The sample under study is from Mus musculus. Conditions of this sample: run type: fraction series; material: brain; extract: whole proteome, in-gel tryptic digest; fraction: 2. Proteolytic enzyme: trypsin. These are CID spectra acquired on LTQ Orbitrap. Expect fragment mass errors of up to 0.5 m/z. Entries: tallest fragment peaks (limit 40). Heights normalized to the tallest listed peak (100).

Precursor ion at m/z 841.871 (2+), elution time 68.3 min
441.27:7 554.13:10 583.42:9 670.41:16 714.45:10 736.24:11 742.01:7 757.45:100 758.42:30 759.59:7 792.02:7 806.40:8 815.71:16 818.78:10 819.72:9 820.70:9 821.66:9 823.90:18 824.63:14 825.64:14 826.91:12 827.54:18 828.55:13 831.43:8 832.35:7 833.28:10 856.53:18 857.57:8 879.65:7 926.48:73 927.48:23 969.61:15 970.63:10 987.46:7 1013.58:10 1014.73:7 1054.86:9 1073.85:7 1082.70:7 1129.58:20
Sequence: [-17.0265]-QDVDLC[+57.0215]LVSSC[+57.0215]EFK
Reliability: 0.99
Modifications: cyclisation to pyroglutamate on the N-terminus, carbamidomethylation on C6 and carbamidomethylation on C11; Theoretical neutral mass: 1681.7328 Da; Matched intensity: 64%; Protein's organism: Mus musculus; Neutral mass: 1681.727 Da
Annotation:
441.27	b4
583.42	y4
670.41	y5
714.45	b6
757.45	y6
758.42	y6 iso1
827.54	b7
833.28	p-H2O++
856.53	y7
857.57	y7 iso1
926.48	b8
927.48	b8 iso1
969.61	y8
970.63	y8 iso1
1013.58	b9
1014.73	b9 iso1
1082.70	b10-H2O
1129.58	y9